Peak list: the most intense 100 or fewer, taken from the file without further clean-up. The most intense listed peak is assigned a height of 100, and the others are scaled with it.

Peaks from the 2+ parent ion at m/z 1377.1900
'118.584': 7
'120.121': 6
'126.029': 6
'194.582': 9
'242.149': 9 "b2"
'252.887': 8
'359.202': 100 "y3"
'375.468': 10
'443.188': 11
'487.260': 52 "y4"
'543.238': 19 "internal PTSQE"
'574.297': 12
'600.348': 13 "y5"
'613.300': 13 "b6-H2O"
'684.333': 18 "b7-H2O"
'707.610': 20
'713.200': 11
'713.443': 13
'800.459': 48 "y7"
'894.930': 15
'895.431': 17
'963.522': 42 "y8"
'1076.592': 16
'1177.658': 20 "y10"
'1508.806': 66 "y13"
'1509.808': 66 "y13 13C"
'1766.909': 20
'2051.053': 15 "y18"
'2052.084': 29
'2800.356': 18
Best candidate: IQSQSSAPTSQEPAYTLYSLIQPSR via the M+1 peak (prob. 0.90)
PTMs: none; Chemical formula: C120H190N32O42; Calculated monoisotopic mass: 2751.3715 Da; Intensity explained: 68%; Source protein: Natural killer cell receptor 2B4 (CD244, Q9BZW8); Location: 300-324

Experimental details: The sample under study is from Homo sapiens. Fragment ions were generated by HCD.